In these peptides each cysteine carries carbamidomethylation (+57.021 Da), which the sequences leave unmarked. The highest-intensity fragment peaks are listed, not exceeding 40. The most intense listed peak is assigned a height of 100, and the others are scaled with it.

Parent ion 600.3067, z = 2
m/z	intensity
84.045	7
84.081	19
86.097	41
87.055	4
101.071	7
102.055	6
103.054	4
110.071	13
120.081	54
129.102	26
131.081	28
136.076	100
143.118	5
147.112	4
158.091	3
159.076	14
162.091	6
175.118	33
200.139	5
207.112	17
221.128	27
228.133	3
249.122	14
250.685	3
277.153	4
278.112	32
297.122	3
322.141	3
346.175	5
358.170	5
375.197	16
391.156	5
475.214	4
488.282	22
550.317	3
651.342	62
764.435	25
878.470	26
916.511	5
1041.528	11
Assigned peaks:
175.12 y1
375.20 y3
488.28 y4
651.34 y5
764.44 y6
878.47 y7
1041.53 y8
159.08 b2
322.14 b3
158.09 y1-NH3
358.17 y3-NH3
131.08 a2
200.14 internal-NI-CO
228.13 internal-NI
277.15 internal-IY
278.11 internal-YN
84.05 imm E-H2O
86.10 imm L/I
87.06 imm N
102.06 imm E
136.08 imm Y
Proposed peptide: SAYNIYIAER 0.99
PTMs: none; Molecular formula: C54H82N14O17; Calculated mass: 1198.5982 Da; Bond coverage: 7 of 9; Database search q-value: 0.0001; Taxon: Felis catus; Observed mass: 1198.599 Da

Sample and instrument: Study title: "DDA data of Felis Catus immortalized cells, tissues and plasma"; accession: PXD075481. In terms of species, the sample is from Felis catus. Sample details: material: brain tissue; health: healthy. Protease: trypsin. The instrument was Q Exactive HF, and the fragmentation method was HCD.